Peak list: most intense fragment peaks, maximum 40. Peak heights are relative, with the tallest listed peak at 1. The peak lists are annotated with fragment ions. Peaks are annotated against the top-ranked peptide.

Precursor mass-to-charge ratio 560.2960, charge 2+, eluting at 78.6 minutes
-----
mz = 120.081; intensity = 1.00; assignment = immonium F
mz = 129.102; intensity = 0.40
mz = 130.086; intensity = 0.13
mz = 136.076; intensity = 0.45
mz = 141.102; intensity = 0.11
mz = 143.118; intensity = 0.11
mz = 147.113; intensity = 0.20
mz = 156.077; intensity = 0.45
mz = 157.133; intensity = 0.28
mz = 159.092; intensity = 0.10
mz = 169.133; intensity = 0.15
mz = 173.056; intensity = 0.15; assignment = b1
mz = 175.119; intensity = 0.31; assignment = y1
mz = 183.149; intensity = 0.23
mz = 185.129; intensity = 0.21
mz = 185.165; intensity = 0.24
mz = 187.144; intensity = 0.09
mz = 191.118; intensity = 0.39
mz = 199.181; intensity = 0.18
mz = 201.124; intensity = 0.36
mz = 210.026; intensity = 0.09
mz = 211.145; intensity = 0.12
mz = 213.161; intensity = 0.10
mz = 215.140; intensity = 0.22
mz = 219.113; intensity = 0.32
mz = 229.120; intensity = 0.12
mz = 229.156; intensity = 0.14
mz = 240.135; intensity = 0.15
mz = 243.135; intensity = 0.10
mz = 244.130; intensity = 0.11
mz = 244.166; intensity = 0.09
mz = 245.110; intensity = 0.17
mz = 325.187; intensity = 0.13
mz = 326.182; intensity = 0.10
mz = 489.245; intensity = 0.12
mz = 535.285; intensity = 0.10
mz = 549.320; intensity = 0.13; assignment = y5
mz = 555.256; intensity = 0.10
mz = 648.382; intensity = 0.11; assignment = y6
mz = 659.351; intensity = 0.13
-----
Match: (carb)-EGELVFGVAR
Assignment confidence: unlikely
Competing matches: -
Observed mass: 1118.577 Da

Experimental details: The sample analysed here came from Sporothrix sp. The proteins were cleaved with trypsin. Mass spectrometer: Orbitrap Exploris 480. Fragmentation method: HCD.